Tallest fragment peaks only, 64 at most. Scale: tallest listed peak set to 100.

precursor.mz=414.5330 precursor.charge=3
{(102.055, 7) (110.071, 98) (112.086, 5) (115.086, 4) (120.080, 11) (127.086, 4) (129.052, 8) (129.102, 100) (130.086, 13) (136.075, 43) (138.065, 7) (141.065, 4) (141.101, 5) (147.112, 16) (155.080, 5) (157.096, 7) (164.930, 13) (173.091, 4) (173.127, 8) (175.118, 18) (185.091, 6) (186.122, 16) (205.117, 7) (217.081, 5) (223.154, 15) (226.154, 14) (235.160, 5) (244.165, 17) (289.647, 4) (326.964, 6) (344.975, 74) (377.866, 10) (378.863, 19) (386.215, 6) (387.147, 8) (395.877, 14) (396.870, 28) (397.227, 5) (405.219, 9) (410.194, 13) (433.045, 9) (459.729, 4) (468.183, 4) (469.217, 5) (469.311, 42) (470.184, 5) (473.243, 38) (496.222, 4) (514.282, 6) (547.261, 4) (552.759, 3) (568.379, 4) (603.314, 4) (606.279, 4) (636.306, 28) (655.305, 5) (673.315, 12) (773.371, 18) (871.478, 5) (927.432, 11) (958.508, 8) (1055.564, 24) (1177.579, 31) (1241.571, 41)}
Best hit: HIAM[+15.9949]HYSNPR (0.99)
Modifications: oxidation on M4 | Elemental formula: C53H80N18O15S | Matched intensity: 35% | Backbone bonds with an ion: 7 of 9 | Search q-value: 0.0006 | Precursor neutral mass: 1240.577 Da | Residues the ladder does not order: A3-M4, N8-P9
Annotation: 110.071 (immonium H) | 112.086 (immonium R-NH3) | 136.075 (immonium Y) | 175.118 (y1) | 223.154 (a2) | 386.215 (y3) | 405.219 (b4-CH4SO) | 469.217 (b4) | 473.243 (y4) | 496.222 (y8++) | 552.759 (y9++) | 606.279 (b5) | 636.306 (y5) | 773.371 (y6) | 927.432 (y8-CH4SO) | 1241.571 (precursor)

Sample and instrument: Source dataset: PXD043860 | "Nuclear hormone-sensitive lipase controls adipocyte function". The sample is from Homo sapiens. The proteins were cleaved with trypsin. The peptides were measured on Q Exactive. Fragments with a clear isotope pattern were recalculated as singly charged ions.